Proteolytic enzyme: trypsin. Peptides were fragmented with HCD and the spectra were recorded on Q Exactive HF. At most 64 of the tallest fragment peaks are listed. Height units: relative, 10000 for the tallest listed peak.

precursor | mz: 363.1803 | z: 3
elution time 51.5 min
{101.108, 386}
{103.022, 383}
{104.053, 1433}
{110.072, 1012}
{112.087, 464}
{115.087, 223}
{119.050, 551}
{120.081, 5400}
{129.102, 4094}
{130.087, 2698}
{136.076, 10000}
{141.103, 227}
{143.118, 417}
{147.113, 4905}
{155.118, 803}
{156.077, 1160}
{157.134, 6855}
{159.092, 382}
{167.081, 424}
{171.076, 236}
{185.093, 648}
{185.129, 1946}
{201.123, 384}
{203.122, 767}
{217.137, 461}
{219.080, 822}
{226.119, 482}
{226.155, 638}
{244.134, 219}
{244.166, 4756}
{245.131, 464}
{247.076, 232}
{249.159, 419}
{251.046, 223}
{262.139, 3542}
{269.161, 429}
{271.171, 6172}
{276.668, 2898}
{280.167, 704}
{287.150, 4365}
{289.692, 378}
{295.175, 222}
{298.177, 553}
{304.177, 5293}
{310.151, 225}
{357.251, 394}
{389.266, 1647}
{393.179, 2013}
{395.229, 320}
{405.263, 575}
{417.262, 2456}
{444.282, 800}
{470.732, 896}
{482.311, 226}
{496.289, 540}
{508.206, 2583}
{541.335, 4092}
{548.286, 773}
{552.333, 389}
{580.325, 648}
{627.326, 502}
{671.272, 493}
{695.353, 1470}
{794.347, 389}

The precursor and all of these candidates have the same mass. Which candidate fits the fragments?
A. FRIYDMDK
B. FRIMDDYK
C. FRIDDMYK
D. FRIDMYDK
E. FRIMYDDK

Candidate A.

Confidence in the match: firm
Labelled peaks:
ion	m/z
imm(K)	101.108
imm(M)	104.053
imm(R-NH3)	112.087
imm(F)	120.081
y1-H2O	129.102
y1-NH3	130.087
imm(Y)	136.076
y1	147.113
internal-DM-CO	219.080
internal-DM	247.076
y2	262.139
b2-NH3	287.150
b2	304.177
a3	389.266
y3	393.179
b3	417.262
y7++	470.732
y4	508.206
internal-RIYD	548.286
a4	552.333
b4	580.325
y5	671.272
b5	695.353